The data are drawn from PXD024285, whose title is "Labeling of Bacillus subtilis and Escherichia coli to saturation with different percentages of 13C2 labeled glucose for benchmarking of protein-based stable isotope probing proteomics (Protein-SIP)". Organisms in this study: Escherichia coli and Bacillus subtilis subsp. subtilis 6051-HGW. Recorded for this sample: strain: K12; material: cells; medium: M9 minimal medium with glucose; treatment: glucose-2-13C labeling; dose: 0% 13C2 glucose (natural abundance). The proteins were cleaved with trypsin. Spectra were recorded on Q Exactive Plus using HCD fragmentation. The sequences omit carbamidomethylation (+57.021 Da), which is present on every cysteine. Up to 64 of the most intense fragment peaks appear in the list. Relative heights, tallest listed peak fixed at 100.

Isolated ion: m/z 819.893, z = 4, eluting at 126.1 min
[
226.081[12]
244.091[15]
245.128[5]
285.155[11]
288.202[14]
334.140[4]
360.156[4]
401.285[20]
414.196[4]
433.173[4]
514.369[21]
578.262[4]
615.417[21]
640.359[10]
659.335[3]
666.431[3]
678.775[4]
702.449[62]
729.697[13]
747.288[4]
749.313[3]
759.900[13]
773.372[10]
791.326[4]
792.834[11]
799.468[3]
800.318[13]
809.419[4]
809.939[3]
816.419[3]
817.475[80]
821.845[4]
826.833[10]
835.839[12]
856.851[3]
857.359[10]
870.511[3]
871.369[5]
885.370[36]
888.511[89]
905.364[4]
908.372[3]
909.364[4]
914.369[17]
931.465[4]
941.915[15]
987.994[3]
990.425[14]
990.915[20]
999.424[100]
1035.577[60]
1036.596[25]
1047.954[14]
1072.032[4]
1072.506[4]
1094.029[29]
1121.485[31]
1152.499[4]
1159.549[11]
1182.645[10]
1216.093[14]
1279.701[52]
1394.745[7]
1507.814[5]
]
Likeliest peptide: GINESDMVLMPDASTAVIDPFFADSTLIIR plus a calcium ion in place of two protons (+37.947 Da), site not determined
Estimated confidence: fairly confident, 90%
Protein: Glutamine synthetase (glnA, P0A9C7)
Organism: Escherichia coli
Identified fragments:
ion	m/z
int(NE-H2O)	226.08
int(NE)	244.09
int(PF)	245.13
b3	285.16
y2	288.20
int(FAD)	334.14
int(DPF)	360.16
y3	401.29
b4	414.20
int(SDMV)	433.17
y4	514.37
int(PFFAD)	578.26
y5	615.42
y11++	640.36
y6	702.45
b7	747.29
y7-H2O	799.47
y7	817.48
y8	888.51
y9	1035.58
y20++	1094.03
y21++	1159.55
y10	1182.65
y22++	1216.09
y11	1279.70
y13	1507.81